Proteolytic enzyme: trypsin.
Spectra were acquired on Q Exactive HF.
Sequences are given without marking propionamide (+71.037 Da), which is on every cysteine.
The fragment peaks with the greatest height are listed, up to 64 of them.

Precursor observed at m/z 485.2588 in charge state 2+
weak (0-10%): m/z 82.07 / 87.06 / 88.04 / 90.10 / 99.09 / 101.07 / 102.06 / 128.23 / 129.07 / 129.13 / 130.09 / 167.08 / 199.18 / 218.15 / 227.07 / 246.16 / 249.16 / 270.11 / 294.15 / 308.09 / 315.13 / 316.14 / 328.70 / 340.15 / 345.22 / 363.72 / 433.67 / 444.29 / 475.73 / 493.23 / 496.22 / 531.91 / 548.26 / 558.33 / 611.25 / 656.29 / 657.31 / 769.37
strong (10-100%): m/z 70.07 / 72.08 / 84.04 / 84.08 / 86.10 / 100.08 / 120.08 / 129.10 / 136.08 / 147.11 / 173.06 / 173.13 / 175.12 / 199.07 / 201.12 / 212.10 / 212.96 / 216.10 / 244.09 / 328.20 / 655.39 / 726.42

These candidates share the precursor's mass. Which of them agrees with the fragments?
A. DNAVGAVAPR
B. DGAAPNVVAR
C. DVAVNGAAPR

B fits best. Series b and y, matched ions: 1 for A, 12 for B and 1 for C.

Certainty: very high
Peak assignments: P immonium (70.07); V immonium (72.08); N immonium (87.06); a(1) (88.04); internal-GA-CO (101.07); internal-GA (129.07); b(2) (173.06); y(1) (175.12); internal-PN (212.10); a(3) (216.10); b(3) (244.09); y(2) (246.16); b(4) (315.13); y(6) 2+ (328.20); y(3) (345.22); y(7) 2+ (363.72); y(4) (444.29); y(5) (558.33); y(6) (655.39); y(7) (726.42)